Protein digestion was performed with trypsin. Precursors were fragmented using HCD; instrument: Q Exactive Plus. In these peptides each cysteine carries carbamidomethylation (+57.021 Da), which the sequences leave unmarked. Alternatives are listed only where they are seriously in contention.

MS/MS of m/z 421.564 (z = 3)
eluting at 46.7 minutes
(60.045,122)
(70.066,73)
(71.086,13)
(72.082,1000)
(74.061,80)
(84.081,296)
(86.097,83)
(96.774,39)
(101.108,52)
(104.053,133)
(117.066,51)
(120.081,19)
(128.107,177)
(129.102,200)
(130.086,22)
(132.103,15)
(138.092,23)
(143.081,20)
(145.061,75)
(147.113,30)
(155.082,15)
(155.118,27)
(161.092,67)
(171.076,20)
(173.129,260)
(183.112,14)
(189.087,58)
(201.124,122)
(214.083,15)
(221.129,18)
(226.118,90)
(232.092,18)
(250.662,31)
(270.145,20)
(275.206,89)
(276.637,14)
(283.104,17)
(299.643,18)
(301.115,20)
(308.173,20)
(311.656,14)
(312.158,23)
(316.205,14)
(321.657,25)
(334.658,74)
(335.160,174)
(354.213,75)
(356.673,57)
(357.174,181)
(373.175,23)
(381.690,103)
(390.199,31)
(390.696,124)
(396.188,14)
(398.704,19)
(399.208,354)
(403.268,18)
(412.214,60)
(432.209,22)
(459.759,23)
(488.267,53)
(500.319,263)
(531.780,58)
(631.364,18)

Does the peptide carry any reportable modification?
No, none.

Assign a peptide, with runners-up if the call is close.
1. VTSGSSLMPQKK - 0.99

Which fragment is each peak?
{"60.045": "imm. S", "70.066": "imm. P", "72.082": "imm. V", "74.061": "y1 2+", "84.081": "imm. K-NH3", "86.097": "imm. L/I", "101.108": "imm. K", "104.053": "imm. M", "117.066": "int. SG-CO", "129.102": "y1-H2O", "130.086": "y1-NH3", "145.061": "int. SG", "147.113": "y1", "161.092": "int. TS-CO", "171.076": "int. TS-H2O", "173.129": "a2", "183.112": "b2-H2O", "189.087": "int. TS", "201.124": "b2", "214.083": "int. SGS-H2O", "226.118": "int. PQ", "232.092": "int. SGS", "250.662": "y4 2+", "270.145": "b3-H2O", "275.206": "y2", "354.213": "int. PQK", "403.268": "y3", "432.209": "b5", "459.759": "y8 2+", "488.267": "y9 2+", "500.319": "y4", "531.780": "y10 2+", "631.364": "y5"}

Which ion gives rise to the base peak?
What appears at m/z 72.082 is imm. V, namely the immonium ion of valine.

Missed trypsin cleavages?
1, C-terminal to K11.

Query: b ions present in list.
b2 and b5.

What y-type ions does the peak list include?
y1, y2, y3, y4, y5, y8, y9 and y10.